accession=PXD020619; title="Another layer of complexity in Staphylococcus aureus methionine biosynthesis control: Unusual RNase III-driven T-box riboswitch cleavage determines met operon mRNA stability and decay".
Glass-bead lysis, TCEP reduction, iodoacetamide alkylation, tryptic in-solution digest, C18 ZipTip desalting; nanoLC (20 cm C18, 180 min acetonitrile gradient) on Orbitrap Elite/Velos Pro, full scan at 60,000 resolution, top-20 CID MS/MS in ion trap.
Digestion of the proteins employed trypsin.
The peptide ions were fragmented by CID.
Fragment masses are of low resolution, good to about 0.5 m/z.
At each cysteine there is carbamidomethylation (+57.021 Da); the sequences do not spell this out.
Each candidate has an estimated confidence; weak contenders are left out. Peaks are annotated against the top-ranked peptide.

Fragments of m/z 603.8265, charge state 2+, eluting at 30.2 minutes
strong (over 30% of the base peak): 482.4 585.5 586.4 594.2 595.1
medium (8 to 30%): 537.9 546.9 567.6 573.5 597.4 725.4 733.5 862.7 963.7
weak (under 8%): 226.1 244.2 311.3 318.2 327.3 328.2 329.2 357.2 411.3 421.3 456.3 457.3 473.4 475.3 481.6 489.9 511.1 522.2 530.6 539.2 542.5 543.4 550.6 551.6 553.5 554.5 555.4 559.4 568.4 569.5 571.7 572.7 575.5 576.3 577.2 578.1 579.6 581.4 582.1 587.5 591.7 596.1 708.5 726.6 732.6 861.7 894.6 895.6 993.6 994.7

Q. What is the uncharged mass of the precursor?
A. From (m/z − 1.00728) × 2 we get 1205.638 Da.

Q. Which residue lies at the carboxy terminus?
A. Arginine, written R.

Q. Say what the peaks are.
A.
m/z 595.1: p-H2O 2+
m/z 482.4: y(4)
m/z 963.7: y(8)
m/z 733.5: y(6)
m/z 862.7: y(7)
m/z 546.9: y(9) 2+
m/z 597.4: y(5)
m/z 537.9: y(9)-H2O 2+
m/z 725.4: b(6)
m/z 244.2: b(2)
m/z 456.3: b(4)-H2O
m/z 327.3: b(3)-H2O
m/z 411.3: y(3)
m/z 226.1: b(2)-H2O

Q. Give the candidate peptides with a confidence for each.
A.
* NETEK[+8.0142]DALIR[+10.0083], 0.99

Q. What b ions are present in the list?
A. b2 and b6.

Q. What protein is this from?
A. 8-oxo-dGTP diphosphatase (NWMN_2387, A0A0H3KAH9), residues 43 to 52.

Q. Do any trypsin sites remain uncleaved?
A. No, none.